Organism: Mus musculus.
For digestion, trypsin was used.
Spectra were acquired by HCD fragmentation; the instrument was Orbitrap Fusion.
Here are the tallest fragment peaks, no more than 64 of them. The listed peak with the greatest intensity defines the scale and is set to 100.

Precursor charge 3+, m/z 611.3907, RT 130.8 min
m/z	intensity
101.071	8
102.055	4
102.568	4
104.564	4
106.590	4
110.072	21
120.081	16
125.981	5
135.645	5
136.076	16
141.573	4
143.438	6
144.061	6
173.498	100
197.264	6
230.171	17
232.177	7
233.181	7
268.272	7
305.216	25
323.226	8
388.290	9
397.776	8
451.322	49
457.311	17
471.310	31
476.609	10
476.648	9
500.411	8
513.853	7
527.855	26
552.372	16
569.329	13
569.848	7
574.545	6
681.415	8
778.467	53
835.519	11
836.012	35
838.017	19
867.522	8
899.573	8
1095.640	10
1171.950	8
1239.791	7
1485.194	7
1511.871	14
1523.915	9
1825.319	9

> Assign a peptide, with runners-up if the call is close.
* (tmtpro)-K(tmtpro)GFLPETK(tmtpro) (confidence 99%)

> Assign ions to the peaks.
102.06,immonium E
120.08,immonium F
305.22,tag ion
397.78,b2^2
451.32,y1
471.31,b3^2
527.86,b4^2
552.37,y2
681.42,y3
778.47,y4
1095.64,y7